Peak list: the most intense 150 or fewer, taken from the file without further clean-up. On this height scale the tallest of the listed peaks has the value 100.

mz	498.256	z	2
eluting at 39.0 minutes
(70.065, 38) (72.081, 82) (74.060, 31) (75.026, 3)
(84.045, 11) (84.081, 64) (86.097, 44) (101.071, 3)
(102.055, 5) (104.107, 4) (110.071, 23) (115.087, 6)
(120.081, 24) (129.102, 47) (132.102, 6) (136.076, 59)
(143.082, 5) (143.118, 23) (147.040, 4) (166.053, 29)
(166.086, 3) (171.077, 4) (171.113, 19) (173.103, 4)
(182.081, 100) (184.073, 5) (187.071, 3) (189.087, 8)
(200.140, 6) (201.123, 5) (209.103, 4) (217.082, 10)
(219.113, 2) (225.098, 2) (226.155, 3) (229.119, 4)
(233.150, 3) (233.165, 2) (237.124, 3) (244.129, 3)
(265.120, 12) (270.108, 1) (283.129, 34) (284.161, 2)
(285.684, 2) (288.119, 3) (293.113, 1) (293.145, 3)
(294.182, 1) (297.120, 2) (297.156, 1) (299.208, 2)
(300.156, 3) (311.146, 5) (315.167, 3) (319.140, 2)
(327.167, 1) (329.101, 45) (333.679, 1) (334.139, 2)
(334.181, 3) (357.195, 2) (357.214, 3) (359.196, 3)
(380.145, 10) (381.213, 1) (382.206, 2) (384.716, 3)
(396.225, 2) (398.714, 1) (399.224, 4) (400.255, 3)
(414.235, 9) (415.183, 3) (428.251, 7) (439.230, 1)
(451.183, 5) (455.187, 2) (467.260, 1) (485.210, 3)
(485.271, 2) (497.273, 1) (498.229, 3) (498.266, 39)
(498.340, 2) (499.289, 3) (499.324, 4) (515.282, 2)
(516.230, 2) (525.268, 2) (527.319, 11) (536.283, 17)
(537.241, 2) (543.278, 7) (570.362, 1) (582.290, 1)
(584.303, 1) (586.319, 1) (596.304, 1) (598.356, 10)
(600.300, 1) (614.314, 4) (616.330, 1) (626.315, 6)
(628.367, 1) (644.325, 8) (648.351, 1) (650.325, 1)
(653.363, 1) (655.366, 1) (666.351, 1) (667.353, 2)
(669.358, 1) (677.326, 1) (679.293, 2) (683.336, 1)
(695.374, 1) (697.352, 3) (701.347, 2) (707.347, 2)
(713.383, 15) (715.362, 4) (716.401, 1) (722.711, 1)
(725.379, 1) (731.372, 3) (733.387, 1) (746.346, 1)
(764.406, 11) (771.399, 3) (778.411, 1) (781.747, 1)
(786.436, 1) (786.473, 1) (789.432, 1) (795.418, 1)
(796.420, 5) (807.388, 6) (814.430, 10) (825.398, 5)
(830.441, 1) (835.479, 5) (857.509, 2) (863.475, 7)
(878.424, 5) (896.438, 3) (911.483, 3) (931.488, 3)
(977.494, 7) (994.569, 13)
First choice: VAKDIADTY
Est. probability: 99%
Modified residues: none; Formula: C44H70N10O16; Calculated mass: 994.4971 Da; Intensity explained: 55%; From protein: Inactive hydroxysteroid dehydrogenase-like protein 1 (HSDL1, Q3SXM5); Residues: 107-115; Protein's organism: Homo sapiens; Order taken from the database: none
Ion assignments:
  182.081 y1
  72.081 V immonium
  84.081 K-NH3 immonium
  136.076 Y immonium
  86.097 L/I immonium
  283.129 y2
  74.060 T immonium
  143.118 a2
  171.113 b2
  713.383 b7
  265.120 y2-H2O
  527.319 b5
  814.430 b8
  217.082 int DT
  380.145 y3-H2O
  598.356 b6
  414.235 b4
  189.087 int DT-CO
  428.251 int AKDI
  807.388 y7-H2O
  200.140 int AK
  201.123 int DI-CO
  825.398 y7
  796.420 b8-H2O
  878.424 y8-H2O
  451.183 y4-H2O
  499.324 a5
  229.119 int DI
  896.438 y8
  288.119 int ADT
  357.214 int KDI
  415.183 int DIAD
  244.129 int KD
  315.167 int AKD
  300.156 int DIA
  187.071 int AD
  299.208 b3
  396.225 b4-H2O
  357.195 b7 2+
  679.293 y6-H2O
  695.374 b7-H2O
  270.108 int ADT-H2O
  570.362 a6
  398.714 b8-H2O 2+
  786.436 a8

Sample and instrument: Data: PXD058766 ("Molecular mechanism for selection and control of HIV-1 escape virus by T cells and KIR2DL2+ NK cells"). The study's record names Homo sapiens and Human immunodeficiency virus 1. Conditions of this sample: strain: CD4.221-C*12:02; material: B lymphoblastoid cells; treatment: HIV-1 NL4-3 PolV472A infection; genotype: virus Pol V472A mutant; time: 3 days post infection; extract: HLA class I peptides (W6/32 immunoprecipitation); fraction: even fraction pool. No digest: the peptides were measured without adding a protease. The spectra were recorded on Q Exactive HF.